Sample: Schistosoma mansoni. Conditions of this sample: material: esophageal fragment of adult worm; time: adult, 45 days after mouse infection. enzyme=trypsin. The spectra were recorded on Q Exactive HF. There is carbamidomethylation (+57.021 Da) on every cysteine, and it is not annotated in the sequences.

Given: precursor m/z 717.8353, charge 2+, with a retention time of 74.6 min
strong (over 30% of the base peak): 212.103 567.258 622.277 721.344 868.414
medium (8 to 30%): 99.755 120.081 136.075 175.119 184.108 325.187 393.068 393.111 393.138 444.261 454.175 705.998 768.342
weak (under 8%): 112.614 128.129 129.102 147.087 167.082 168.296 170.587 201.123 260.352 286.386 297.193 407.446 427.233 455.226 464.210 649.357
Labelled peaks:
175.119,y1 +R
464.210,y4 +SSD
622.277,y6 +SA
721.344,y7 +V
868.414,y8 +F
454.175,b4
567.258,b5 +L
184.108,internal PN-28
212.103,internal PN
325.187,internal PNL
120.081,imm(F)
Top candidate: (-17.03)-QMPNLFVSASSDR
Conf.: very high
Chemical formula: C61H95N17O21S; Error: -3.4 ppm; Backbone bonds with an ion: 6 of 12; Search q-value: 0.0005; Protein: Putative guanine nucleotide-binding protein beta 1, 4 (G protein beta1, 4) (G4VTR5); Location: 227-239; Taxon: Schistosoma mansoni; Measured neutral mass: 1433.656 Da